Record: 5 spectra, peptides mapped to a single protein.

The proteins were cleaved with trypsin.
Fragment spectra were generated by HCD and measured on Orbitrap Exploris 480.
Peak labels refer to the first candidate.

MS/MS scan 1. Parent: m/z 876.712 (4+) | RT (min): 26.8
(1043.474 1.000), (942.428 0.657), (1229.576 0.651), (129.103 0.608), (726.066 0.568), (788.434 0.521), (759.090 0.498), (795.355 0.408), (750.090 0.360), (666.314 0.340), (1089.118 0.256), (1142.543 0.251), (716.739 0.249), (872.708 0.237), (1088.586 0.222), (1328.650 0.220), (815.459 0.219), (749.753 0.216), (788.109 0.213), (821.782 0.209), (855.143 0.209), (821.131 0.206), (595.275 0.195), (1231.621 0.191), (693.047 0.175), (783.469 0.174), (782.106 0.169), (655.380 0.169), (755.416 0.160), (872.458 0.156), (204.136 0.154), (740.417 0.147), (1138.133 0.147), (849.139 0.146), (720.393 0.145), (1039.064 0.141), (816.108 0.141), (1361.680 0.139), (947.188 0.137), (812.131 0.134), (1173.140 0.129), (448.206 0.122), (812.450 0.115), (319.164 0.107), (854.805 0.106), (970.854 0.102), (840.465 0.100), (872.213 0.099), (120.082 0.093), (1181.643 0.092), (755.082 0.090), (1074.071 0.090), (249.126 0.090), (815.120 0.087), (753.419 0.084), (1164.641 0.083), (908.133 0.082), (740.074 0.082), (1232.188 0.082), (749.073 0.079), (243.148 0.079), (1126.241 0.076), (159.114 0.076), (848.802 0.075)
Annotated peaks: {"y2 +GK": 204.136, "y3 +D": 319.164, "y4 +E": 448.206, "y5 +F": 595.275, "y6 +A": 666.314, "y7 +E": 795.355, "y8 +F": 942.428, "y9 +T": 1043.474, "y10 +V": 1142.543, "y11 +S": 1229.576, "y12 +V": 1328.650, "b2 +KN": 243.148, "b6": 655.380, "b7 +K": 783.469, "b13++": 740.417, "b19++": 1039.064, "b19+++": 693.047, "b20++ +V": 1088.586, "b20+++": 726.066, "b21++ +V": 1138.133, "b21+++": 759.090, "b22++ +S": 1181.643, "b22+++": 788.109, "b23+++ +V": 821.131, "b24+++ +T": 854.805, "y1-H2O": 129.103, "b15-H2O++": 815.459, "b22-NH3++": 1173.140, "p-H2O++++": 872.213, "p-NH3++++": 872.458, "int. TF": 249.126, "immonium F": 120.082, "b24+++ isotope": 855.143, "p-NH3++++ isotope": 872.708}
Assignment: KNLAEVKPLSENRPAKDGEVVSVTFEAFEDGK
Reliability: very strong

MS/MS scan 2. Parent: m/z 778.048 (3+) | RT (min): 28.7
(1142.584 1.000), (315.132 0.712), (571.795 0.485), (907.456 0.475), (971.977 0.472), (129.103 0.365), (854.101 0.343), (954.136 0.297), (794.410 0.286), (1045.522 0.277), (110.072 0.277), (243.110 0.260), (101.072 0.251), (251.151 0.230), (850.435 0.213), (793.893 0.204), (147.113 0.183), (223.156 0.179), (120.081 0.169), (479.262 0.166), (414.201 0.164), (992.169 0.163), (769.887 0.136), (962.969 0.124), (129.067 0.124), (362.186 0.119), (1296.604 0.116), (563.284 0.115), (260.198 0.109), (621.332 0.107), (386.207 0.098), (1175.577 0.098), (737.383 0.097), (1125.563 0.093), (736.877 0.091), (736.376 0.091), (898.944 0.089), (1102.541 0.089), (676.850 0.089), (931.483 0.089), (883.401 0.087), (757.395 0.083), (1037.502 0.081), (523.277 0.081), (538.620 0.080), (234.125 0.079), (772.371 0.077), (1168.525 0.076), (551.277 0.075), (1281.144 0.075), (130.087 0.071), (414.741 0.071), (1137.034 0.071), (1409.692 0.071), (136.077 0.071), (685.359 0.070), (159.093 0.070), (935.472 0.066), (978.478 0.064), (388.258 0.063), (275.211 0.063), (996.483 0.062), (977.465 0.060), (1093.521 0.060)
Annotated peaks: {"y1 +K": 147.113, "y2 +K": 275.211, "y6": 757.395, "y12++": 736.376, "y13++ +D": 793.893, "y14++ +L": 850.435, "y15++ +N": 907.456, "y16++ +E": 971.977, "y17++ +F": 1045.522, "y18++ +N": 1102.541, "b2 +AG": 129.067, "b3 +N": 243.110, "b19++": 1093.521, "y1-H2O": 129.103, "y1-NH3": 130.087, "y15-NH3++": 898.944, "y16-H2O++": 962.969, "a2": 101.072, "p-NH3+++": 772.371, "immonium F": 120.081, "immonium Y": 136.077, "y12++ isotope": 736.877, "y12++ 2nd isotope": 737.383}
Assignment: AGNFENLDNMREAITMSYKK
Reliability: very strong

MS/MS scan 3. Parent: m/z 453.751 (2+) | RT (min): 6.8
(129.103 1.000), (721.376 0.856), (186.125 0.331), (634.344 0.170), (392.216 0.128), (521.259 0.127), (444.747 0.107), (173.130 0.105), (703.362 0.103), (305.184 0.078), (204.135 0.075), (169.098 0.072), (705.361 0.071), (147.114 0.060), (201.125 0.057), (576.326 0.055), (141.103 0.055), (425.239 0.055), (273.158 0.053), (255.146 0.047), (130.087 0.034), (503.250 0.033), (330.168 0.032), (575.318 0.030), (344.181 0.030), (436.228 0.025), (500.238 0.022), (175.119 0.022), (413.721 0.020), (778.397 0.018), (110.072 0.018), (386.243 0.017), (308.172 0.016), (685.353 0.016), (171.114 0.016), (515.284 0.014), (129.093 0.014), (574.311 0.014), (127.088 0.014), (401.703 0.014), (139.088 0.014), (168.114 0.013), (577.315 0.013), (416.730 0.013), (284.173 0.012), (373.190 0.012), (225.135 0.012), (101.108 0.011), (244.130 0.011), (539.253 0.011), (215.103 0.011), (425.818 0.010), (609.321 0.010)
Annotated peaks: {"y1 +K": 147.114, "y2 +G": 204.135, "y3 +T": 305.184, "y4 +S": 392.216, "y5 +E": 521.259, "y6 +L": 634.344, "y7 +S": 721.376, "y8++ +K": 425.239, "b2 +GK": 186.125, "b3 +S": 273.158, "b4 +L": 386.243, "b5 +E": 515.284, "b7 +ST": 703.362, "y1-H2O": 129.103, "y1-NH3": 130.087, "y5-H2O": 503.250, "y8-NH3++": 416.730, "b2-H2O": 168.114, "b2-NH3": 169.098, "b3-H2O": 255.146, "b7-H2O": 685.353, "p-H2O++": 444.747, "int. SL-CO": 173.130, "int. SL": 201.125, "int. SLE": 330.168, "immonium K": 101.108}
Assignment: GKSLESTGK
Reliability: very strong

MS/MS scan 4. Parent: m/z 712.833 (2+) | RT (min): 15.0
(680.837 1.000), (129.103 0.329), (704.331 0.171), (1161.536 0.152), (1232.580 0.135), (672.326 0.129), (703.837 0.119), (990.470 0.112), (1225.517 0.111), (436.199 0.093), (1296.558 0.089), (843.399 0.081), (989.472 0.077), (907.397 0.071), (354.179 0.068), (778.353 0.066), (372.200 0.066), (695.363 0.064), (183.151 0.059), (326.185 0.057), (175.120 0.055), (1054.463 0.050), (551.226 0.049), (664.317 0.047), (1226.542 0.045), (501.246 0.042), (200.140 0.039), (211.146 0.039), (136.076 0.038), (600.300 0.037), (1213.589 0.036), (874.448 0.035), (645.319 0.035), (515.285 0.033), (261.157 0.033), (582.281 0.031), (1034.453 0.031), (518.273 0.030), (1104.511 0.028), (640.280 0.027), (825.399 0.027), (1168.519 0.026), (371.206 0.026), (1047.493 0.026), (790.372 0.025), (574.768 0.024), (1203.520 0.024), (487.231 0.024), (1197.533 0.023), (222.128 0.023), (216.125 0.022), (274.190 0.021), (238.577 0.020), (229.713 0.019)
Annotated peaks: {"y1 +R": 175.120, "y3 +NM[Oxidation]": 436.199, "y4 +D": 551.226, "y5 +L": 664.317, "y6 +N": 778.353, "y7 +E": 907.397, "y8 +F": 1054.463, "y9 +N": 1168.519, "y10 +G": 1225.517, "y11 +A": 1296.558, "b2 +KA": 200.140, "b4 +GN": 371.206, "b5 +F": 518.273, "b8 +ENL": 874.448, "b9 +D": 989.472, "y3-CH4SO": 372.200, "y4-CH4SO": 487.231, "y7-CH4SO": 843.399, "y8-CH4SO": 990.470, "y9-CH4SO": 1104.511, "y10-CH4SO": 1161.536, "y11-NH3++": 640.280, "b4-NH3": 354.179, "b5-NH3": 501.246, "p-CH4SO++": 680.837, "p-H2O++": 703.837, "p-NH3++": 704.331}
Assignment: KAGNFENLDNM[Oxidation]R
Reliability: strong

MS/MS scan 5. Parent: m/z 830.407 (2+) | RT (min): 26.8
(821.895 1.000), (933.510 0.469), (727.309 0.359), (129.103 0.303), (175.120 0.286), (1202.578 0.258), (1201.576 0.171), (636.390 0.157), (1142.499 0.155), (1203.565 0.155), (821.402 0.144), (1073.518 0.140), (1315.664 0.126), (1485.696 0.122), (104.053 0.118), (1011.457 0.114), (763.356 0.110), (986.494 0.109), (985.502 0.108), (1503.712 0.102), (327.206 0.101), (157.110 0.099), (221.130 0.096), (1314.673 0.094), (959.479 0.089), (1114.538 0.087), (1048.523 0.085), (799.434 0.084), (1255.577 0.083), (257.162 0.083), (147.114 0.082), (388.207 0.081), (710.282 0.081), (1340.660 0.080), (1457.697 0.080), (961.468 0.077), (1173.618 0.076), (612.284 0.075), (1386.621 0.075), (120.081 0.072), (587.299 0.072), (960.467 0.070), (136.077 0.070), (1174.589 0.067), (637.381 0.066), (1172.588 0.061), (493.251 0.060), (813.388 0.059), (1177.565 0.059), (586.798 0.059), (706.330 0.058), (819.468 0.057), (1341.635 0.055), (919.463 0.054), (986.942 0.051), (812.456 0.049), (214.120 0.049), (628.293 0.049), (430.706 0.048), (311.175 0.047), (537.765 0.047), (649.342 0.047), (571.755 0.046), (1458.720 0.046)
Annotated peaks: {"y1 +R": 175.120, "y5": 649.342, "y7 +GL": 819.468, "y8 +N": 933.510, "y9 +D": 1048.523, "y10 +E": 1177.565, "y11 +Y": 1340.660, "y12 +Y": 1503.712, "b4": 612.284, "b5 +D": 727.309, "b8 +NGL": 1011.457, "b9 +M": 1142.499, "b9++": 571.755, "b10 +I": 1255.577, "b10++": 628.293, "b11 +M": 1386.621, "b12 +V": 1485.696, "y1-H2O": 157.110, "y2-NH3": 257.162, "y3-NH3": 388.207, "b5-NH3": 710.282, "a12": 1457.697, "p-H2O++": 821.402, "p-NH3++": 821.895, "immonium M": 104.053, "immonium Y": 136.077}
Assignment: RYYEDNGLMIMVR
Reliability: very strong

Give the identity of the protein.
Trigger factor (tig, A0A4P6HLQ3, Solidesulfovibrio carbinolicus).

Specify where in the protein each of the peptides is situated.
KNLAEVKPLSENRPAKDGEVVSVTFEAFEDGK (146-177), KAGNFENLDNMR (257-268), AGNFENLDNMREAITMSYKK (258-277), GKSLESTGK (327-335), RYYEDNGLMIMVR (394-406).

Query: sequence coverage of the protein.
They cover 17% of the protein, 75 of its 440 residues.